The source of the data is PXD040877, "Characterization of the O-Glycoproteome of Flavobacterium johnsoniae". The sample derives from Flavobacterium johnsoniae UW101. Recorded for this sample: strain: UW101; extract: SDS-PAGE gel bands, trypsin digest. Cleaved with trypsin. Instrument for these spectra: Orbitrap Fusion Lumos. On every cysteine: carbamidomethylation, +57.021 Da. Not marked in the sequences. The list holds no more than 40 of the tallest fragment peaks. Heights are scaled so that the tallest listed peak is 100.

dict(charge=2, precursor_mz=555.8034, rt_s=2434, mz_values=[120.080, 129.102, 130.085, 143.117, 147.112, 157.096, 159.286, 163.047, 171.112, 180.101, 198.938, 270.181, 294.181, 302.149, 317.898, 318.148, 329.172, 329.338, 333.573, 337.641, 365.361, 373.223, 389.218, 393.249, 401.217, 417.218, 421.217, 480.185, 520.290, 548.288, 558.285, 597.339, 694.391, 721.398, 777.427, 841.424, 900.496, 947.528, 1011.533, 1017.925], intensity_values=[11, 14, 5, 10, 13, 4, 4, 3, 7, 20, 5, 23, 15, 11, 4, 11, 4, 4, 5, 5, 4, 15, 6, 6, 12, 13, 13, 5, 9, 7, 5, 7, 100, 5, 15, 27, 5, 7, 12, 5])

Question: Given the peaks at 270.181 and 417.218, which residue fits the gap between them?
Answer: The residue matching the gap of 147.037 is methionine (M) with oxidation, residue mass 147.035.

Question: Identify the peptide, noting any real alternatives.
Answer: VGIM[Oxidation]PGFVFK, probability 99%

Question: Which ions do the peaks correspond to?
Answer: imm. F at 120.080, a2 at 129.102, y1-NH3 at 130.085, GI-CO internal at 143.117, y1 at 147.112, b2 at 157.096, GI internal at 171.112, b3 at 270.181, y2 at 294.181, PGF internal at 302.149, GIM[Oxidation] internal at 318.148, a4 at 389.218, y3 at 393.249, PGFV internal at 401.217, b4 at 417.218, y7²⁺ at 421.217, PGFVF internal at 548.288, y5 at 597.339, y6 at 694.391, y7-CH4SO at 777.427, y7 at 841.424, b9-CH4SO at 900.496, y9-CH4SO at 947.528, y9 at 1011.533